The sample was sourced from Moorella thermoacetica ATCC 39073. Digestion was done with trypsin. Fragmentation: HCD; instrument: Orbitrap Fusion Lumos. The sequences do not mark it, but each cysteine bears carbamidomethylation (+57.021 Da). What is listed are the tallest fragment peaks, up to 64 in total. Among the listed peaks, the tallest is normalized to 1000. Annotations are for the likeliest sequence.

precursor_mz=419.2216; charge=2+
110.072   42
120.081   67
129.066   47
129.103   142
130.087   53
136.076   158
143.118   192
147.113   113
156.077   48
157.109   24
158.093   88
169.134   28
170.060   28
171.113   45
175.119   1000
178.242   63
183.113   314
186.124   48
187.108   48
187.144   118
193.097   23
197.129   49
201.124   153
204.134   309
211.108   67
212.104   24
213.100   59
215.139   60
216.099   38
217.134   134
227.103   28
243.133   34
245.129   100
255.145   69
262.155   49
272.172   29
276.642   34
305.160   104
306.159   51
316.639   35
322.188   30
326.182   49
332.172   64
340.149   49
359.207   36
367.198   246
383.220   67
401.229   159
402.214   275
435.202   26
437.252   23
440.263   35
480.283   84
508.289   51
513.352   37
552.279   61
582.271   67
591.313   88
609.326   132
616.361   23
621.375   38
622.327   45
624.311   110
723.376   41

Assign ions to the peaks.
y1	147.113
y2	204.134
y3	367.198
y4	480.283
y5	609.326
y1-18	129.103
y1-17	130.087
y2-18	186.124
y2-17	187.108
y5-18	591.313
b2-18	211.108
b3-18	340.149
a2	201.124
Imm-Y	136.076

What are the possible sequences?
EVELYGK
Match probability: 99%

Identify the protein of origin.
Formate--tetrahydrofolate ligase (fhs, Q2RM91), residues 32 to 38 (not unique: other genes encoding it, 1).